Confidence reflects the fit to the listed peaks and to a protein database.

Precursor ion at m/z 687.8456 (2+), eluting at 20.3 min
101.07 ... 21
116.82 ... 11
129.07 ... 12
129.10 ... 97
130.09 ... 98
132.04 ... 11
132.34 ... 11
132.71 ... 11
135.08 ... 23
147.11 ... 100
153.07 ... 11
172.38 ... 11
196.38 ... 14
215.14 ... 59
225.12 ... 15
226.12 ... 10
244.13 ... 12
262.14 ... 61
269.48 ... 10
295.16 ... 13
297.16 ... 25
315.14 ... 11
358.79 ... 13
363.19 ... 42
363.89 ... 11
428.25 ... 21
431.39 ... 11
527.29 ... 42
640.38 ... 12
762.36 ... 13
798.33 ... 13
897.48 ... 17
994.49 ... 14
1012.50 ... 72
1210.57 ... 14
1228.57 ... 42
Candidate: EIQRLQEDTDK (0.99)
Molecular formula: C56H95N17O23
Neutral mass: 1373.677 Da
Residues whose order the peaks leave open: E1-R4, Q6-E7
Fragment assignments:
101.07 ... 21 immonium Q
116.82 ... 11 unassigned
129.07 ... 12 unassigned
129.10 ... 97 y(1)-H2O
130.09 ... 98 y(1)-NH3
132.04 ... 11 unassigned
132.34 ... 11 unassigned
132.71 ... 11 unassigned
135.08 ... 23 unassigned
147.11 ... 100 y(1)
153.07 ... 11 unassigned
172.38 ... 11 unassigned
196.38 ... 14 unassigned
215.14 ... 59 a(2)
225.12 ... 15 b(2)-H2O
226.12 ... 10 unassigned
244.13 ... 12 y(2)-H2O
262.14 ... 61 y(2)
269.48 ... 10 unassigned
295.16 ... 13 unassigned
297.16 ... 25 unassigned
315.14 ... 11 unassigned
358.79 ... 13 unassigned
363.19 ... 42 y(3)
363.89 ... 11 unassigned
428.25 ... 21 unassigned
431.39 ... 11 unassigned
527.29 ... 42 b(4)
640.38 ... 12 b(5)
762.36 ... 13 unassigned
798.33 ... 13 unassigned
897.48 ... 17 b(7)
994.49 ... 14 b(8)-H2O
1012.50 ... 72 b(8)
1210.57 ... 14 b(10)-H2O
1228.57 ... 42 b(10)

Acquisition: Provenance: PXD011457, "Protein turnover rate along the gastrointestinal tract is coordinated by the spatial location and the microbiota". The sample was prepared from Mus musculus. Sample conditions: fraction: SAX fraction pH 11. The sample was digested using trypsin. Fragmentation used: HCD.